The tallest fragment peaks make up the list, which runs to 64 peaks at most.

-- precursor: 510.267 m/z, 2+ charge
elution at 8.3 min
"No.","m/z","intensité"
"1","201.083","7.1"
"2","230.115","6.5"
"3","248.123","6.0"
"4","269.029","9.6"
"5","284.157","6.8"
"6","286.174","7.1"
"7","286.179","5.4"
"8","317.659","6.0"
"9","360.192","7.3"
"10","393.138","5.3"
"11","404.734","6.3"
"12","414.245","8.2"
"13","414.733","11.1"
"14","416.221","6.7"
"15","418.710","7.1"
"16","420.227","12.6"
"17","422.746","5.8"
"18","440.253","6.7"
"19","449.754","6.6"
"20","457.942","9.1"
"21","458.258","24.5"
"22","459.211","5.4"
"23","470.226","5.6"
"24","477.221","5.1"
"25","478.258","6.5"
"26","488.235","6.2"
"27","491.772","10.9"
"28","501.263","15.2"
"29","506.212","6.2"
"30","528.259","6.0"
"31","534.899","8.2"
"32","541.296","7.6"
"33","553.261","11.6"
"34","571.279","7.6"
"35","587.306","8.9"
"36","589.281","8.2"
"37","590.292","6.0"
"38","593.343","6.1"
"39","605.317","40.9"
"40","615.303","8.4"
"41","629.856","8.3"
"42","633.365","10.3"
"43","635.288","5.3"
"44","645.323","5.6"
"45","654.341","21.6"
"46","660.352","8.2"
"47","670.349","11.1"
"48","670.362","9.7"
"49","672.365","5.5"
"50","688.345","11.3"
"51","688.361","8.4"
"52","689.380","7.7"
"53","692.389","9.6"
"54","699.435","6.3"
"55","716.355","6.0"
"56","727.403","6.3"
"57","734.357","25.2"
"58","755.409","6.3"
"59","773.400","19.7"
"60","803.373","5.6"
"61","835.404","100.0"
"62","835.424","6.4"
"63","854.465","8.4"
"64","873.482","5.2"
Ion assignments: y7 835.404; y5 605.317; y6 734.357; int KETV 458.258; b6-H2O 654.341; b7 773.400; precursor-H2O 2+ 501.263; y5-H2O 587.306; b8-H2O 854.465; b3 286.174; int TEKE 488.235; y6-H2O 716.355; b6 672.365; y4-H2O 459.211; y4 477.221
What it could be:
* AITEKETVE (high)
Mods: none
Formula: C43H74N10O18
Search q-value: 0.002
Source protein: Secretogranin-3 (Scg3, P47867)
Position in protein: 83-91
Taxon: Mus musculus
Measured neutral mass: 1018.519 Da

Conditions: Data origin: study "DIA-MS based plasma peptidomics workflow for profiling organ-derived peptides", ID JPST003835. The analysed material came from Mus musculus. The study builds a DIA-MS peptidomics workflow for mouse plasma, using organ-derived peptides to make empirical spectral libraries. Peptide extracts from plasma and eleven organs were acquired by DDA and DIA, used to build libraries, and then applied to plasma DIA data. Proteolytic digestion was not part of the sample preparation. MS used: timsTOF HT.